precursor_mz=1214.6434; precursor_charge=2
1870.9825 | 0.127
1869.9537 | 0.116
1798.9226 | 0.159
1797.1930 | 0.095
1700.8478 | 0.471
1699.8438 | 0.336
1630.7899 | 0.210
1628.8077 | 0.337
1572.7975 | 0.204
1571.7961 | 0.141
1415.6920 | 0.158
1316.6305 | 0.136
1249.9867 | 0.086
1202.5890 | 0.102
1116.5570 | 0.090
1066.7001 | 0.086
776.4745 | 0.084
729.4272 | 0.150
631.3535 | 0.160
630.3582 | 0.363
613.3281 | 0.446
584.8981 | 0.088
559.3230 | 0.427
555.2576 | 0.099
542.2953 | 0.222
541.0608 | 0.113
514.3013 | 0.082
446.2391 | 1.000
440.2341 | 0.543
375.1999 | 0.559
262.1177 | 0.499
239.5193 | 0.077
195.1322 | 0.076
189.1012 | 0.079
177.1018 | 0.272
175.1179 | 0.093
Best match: [Carbamidomethyl]-FGLALAVAGGVVNSALYNVDAGHR (75%); else other (25%)
Peak labels: 175.1179 y1, 177.1018 a1, 262.1177 b2, 375.1999 b3, 440.2341 y4, 446.2391 b4, 555.2576 y5, 559.3230 b5, 630.3582 b6, 729.4272 b7, 1202.5890 y11, 1316.6305 y12, 1415.6920 y13, 1571.7961 y15, 1572.7975 y15 M+1, 1628.8077 y16, 1699.8438 y17, 1700.8478 y17 M+1, 1798.9226 y18, 1869.9537 y19

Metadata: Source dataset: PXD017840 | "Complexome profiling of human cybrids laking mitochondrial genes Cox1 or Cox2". The analysed material came from Homo sapiens. The protein sample was treated with trypsin for digestion. Mass spectrometer: Q Exactive. Fragmentation method: HCD.